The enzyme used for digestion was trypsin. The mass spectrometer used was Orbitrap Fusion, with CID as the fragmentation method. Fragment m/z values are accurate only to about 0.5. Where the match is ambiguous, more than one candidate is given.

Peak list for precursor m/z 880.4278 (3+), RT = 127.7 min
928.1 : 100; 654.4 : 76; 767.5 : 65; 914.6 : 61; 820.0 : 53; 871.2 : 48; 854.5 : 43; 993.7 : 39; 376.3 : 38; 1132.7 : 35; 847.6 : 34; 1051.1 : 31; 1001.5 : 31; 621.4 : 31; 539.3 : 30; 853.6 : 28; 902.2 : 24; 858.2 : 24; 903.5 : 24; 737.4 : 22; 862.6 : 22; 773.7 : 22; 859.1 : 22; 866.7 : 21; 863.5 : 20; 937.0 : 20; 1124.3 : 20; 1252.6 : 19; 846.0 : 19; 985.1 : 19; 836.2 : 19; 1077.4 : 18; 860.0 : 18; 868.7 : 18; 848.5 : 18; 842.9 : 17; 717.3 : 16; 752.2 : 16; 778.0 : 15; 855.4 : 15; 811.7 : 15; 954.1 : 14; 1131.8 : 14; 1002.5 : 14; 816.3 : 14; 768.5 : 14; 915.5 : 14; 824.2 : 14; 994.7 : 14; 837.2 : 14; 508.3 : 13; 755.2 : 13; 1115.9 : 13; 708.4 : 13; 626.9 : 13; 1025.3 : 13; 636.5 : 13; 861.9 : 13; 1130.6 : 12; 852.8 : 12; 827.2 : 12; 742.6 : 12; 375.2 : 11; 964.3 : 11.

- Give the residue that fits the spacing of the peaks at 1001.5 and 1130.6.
  The gap comes to 129.1. The residue that fits is glutamate (E), residue mass 129.0.

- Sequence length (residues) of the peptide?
  The peptide has 17 residues.

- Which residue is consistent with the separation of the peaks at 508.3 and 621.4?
  Gap 113.1: leucine or isoleucine (L/I), residue mass 113.1.

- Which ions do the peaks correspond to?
  y1 (376.3) | y2 (539.3) | y3 (654.4) | y4 (767.5) | y5 (914.6) | y6 (1001.5) | y7 (1130.6) | b2 (508.3) | b3 (621.4) | b4 (708.4) | b8 (1252.6) | b8²⁺ (626.9) | b11²⁺ (820.0) | b13²⁺ (937.0) | b14²⁺ (993.7) | b15²⁺ (1051.1) | b16²⁺ (1132.7) | b12-H2O²⁺ (854.5) | b13-H2O²⁺ (928.1) | y4 isotope (768.5) | y5 isotope (915.5) | y6 isotope (1002.5)

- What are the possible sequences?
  {"[TMT6plex]-DYLSQC[Carbamidomethyl]QQEQESFIDYK[TMT6plex]": "almost certain"}

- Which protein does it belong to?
  Cell cycle progression protein 1 (CCPG1, Q9ULG6), residues 260 to 276.